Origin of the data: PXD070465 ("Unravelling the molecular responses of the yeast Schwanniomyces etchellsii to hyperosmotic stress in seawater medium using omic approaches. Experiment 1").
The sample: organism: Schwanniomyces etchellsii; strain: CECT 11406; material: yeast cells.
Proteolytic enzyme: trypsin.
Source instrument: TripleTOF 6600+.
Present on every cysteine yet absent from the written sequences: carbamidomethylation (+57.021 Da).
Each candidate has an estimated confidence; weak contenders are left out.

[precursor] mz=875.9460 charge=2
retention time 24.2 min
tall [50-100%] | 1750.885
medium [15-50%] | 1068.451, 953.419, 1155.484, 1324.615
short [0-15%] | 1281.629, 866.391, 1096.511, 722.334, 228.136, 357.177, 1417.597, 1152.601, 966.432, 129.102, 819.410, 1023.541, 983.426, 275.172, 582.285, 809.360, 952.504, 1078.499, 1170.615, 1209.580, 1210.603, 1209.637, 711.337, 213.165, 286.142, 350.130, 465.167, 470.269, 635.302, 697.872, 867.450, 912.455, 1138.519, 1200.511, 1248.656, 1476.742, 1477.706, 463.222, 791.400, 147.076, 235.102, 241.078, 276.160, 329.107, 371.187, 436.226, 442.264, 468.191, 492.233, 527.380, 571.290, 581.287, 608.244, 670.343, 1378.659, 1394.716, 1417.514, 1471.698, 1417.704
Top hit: VADAIEEALKESGYKQ
Est. probability: 0.99
PTMs: none
Molecular formula: C76H123N19O28
Monoisotopic mass: 1749.8785 Da
Precursor error: -0.6 ppm
Intensity explained: 42%
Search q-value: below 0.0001
Fragment ions: 147.08 = y1; 275.17 = y2; 286.14 = b3; 357.18 = b4; 442.26 = a5; 470.27 = b5; 581.29 = b6-H2O; 582.29 = y5; 697.87 = y12++; 711.34 = y6; 867.45 = parent-NH3++; 912.46 = b9; 952.50 = y8; 1023.54 = y9; 1152.60 = y10; 1281.63 = y11; 1394.72 = y12; 1476.74 = b14; 1750.89 = parent